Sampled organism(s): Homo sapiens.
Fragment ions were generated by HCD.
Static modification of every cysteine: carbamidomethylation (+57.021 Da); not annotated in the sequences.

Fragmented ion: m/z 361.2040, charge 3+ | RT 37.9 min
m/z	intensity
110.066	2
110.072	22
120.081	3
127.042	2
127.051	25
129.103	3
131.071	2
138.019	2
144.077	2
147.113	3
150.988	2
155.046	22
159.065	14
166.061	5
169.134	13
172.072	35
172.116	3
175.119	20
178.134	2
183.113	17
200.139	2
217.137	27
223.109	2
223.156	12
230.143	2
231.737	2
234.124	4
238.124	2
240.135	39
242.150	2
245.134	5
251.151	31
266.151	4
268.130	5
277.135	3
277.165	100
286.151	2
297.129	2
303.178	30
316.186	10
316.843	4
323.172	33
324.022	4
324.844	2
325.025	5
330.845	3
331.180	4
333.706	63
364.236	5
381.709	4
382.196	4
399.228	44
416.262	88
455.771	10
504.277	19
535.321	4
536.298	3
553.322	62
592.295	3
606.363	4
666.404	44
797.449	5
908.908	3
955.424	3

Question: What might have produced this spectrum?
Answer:
  GNLMLHLQR (prob. 0.99)

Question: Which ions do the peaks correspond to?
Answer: 175.119 y1 +R | 303.178 y2 +Q | 416.262 y3 +L | 553.322 y4 +H | 277.165 y4++ | 666.404 y5 +L | 333.706 y5++ | 797.449 y6 +M | 399.228 y6++ | 455.771 y7++ +L | 172.072 b2 +GN | 286.151 y2-NH3 | 536.298 y4-NH3 | 504.277 y8-NH3++ | 155.046 b2-NH3 | 268.130 b3-NH3 | 144.077 a2 | 217.137 int(LM-CO) | 223.156 int(LH-CO) | 242.150 int(LQ) | 245.134 int(LM) | 251.151 int(LH) | 364.236 int(LHL) | 110.072 Imm-H

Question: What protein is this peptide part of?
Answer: TNFAIP3-interacting protein 1 (TNIP1, Q15025), residues 155 to 163.

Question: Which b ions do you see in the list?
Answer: b2.

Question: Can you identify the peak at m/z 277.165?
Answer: The signal at m/z 277.165 is annotated y4++: the last 4 residues (HLQR), charge 2+.